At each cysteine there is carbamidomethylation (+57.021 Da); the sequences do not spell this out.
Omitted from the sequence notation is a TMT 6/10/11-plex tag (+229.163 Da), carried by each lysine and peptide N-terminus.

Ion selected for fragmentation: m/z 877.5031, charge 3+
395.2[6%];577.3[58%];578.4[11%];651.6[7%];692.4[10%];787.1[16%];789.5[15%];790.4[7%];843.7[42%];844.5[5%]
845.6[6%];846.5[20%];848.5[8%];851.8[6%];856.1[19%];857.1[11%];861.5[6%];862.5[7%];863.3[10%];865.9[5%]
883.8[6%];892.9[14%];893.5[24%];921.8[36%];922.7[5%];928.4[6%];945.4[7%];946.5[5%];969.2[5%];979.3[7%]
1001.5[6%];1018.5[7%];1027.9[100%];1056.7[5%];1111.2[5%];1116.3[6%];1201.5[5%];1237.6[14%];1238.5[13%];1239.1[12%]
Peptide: GLTFTLRPGEVTALVGPN[Deamidated]GSGK (90%)
Chemical formula: C112[13C]8H198N28[15N]2O35 | Calculated monoisotopic mass: 2629.4845 Da | Matched intensity: 65% | Cleavages seen: 9 of 21 | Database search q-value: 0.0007 | Order taken from the database: G1-L2, T3-L6, R7-E10, V11-A13, G19-K22
Peak labels:
m/z 1027.9: b18^2+
m/z 577.3: y4
m/z 843.7: b14^2+
m/z 921.8: b16^2+
m/z 846.5: y7
m/z 787.1: b13^2+
m/z 789.5: y6
m/z 892.9: b15^2+
m/z 578.4: y4 isotope
m/z 692.4: y5
m/z 862.5: b6
m/z 790.4: y6 isotope
m/z 651.6: b10^2+
m/z 945.4: y8
m/z 928.4: y8-17
m/z 395.2: y6^2+
m/z 1116.3: y20^2+

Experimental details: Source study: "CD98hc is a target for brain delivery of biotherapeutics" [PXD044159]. Origin (species): Homo sapiens. The digest was prepared with trypsin. Instrument: Orbitrap Fusion; fragmentation: CID. MS2 resolution: low (0.5 m/z tolerance).